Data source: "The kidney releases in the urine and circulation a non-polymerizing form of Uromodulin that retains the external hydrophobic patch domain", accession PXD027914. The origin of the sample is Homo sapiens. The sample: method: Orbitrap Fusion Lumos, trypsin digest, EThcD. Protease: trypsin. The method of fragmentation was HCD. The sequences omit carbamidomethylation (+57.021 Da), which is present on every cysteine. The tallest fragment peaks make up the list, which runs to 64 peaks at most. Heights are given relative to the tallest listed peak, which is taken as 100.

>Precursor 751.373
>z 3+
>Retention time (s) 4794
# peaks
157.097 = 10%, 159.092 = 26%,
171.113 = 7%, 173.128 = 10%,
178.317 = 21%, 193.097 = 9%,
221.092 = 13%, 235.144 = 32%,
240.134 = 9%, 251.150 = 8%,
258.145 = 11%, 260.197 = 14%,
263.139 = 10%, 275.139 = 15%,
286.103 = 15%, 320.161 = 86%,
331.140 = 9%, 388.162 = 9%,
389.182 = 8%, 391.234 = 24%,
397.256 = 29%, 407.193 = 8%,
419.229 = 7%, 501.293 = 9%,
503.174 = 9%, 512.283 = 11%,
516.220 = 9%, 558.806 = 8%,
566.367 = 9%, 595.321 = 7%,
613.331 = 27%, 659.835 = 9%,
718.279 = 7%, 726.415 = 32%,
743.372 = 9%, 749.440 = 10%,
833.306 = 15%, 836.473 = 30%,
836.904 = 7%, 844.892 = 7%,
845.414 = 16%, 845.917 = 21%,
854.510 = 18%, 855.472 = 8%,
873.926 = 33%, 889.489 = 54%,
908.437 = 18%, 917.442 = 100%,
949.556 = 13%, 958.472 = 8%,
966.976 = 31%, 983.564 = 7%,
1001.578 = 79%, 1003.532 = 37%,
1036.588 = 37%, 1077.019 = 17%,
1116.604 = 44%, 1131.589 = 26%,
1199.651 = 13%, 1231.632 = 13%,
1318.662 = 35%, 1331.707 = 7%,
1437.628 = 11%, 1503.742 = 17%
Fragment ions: y2 +LK at 260.197; y3 +H at 397.256; y4 +D at 512.283; y5 +T at 613.331; y6 +L at 726.415; y7 +K at 854.510; y8 +F at 1001.578; y8^2+ at 501.293; y9 +N[Deamidated] at 1116.604; y9^2+ at 558.806; y10 +D at 1231.632; y11 +S at 1318.662; y11^2+ at 659.835; y13 +GQ at 1503.742; y14^2+ +W at 845.414; y15^2+ +G at 873.926; y16^2+ +S at 917.442; y17^2+ +V at 966.976; y19^2+ +GY at 1077.019; b2 +VG at 157.097; b3 +Y at 320.161; b4 +V at 419.229; y5-18 at 595.321; y8-18 at 983.564; y13-18^2+ at 743.372; y14-17^2+ at 836.904; y16-18^2+ at 908.437; y17-17^2+ at 958.472; a4 at 391.234; internal-GY-28 at 193.097; internal-GY at 221.092; internal-YV-28 at 235.144; internal-HL at 251.150; internal-YV at 263.139; internal-SGW at 331.140; internal-SGWG at 388.162; internal-GYVS at 407.193; imm(W) at 159.092; y14^2+ iso1 at 845.917
Leading candidate: VGYVSGWGQSDN[Deamidated]FKLTDHLK (secure, 99%)
Modified residues: deamidation on N12
Chemical formula: C102H150N26O32
Share of listed intensity explained: 69%
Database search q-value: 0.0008
Source protein: Haptoglobin-related protein (HPR, P00739)
Residues: 220-239
Species: Homo sapiens
Precursor neutral mass: 2251.097 Da
Residues whose order the peaks leave open: G8-Q9, L19-K20